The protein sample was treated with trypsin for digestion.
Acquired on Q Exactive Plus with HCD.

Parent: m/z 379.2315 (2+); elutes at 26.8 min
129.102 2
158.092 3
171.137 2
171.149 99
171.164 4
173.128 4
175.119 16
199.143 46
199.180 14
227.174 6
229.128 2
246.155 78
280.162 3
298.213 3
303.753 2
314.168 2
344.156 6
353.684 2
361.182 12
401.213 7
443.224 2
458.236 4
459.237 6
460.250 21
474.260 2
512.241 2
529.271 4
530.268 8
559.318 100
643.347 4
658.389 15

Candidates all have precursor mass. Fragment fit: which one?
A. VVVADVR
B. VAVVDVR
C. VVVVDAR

The answer is C. Matching the b and y ions to the spectrum gives 7 for A, 2 for B and 9 for C.

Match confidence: 0.99
Ions assigned: y1-NH3 at 158.092; a2 at 171.149; y1 at 175.119; b2 at 199.143; y2-NH3 at 229.128; y2 at 246.155; y5 2+ at 280.162; b3 at 298.213; internal VVD at 314.168; y3-NH3 at 344.156; y3 at 361.182; y4-NH3 at 443.224; y4 at 460.250; y5 at 559.318; y6 at 658.389